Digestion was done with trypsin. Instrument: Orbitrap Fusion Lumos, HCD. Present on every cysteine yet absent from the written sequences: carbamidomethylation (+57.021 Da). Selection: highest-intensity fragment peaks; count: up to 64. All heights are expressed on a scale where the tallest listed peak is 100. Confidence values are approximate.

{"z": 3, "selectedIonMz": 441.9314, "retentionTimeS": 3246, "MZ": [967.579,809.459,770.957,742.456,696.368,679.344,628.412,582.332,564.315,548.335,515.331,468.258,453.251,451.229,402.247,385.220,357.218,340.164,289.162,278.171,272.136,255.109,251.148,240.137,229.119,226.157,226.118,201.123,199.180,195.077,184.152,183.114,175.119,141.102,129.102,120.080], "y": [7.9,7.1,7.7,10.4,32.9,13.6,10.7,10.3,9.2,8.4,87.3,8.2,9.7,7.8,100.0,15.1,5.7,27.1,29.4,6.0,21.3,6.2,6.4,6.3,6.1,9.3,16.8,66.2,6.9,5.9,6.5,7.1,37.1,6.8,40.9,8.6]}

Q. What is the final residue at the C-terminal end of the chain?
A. R (arginine).

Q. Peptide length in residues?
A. 11 residues in total.

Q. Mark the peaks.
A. 402.25 y3, 515.33 y4, 201.12 a2, 175.12 y1, 696.37 b6, 289.16 y2, 340.16 int(PQN), 272.14 y2-NH3, 226.12 int(PQ), 385.22 y3-NH3, 679.34 b6-NH3, 628.41 y5, 742.46 y6, 582.33 b5, 453.25 b8-NH3^2, 226.16 int(KP), 564.32 b5-H2O, 548.34 y9^2, 468.26 int(KPQN), 967.58 y8, 809.46 b7, 229.12 b2, 357.22 b3

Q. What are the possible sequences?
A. DLKPQNLLINR (99%)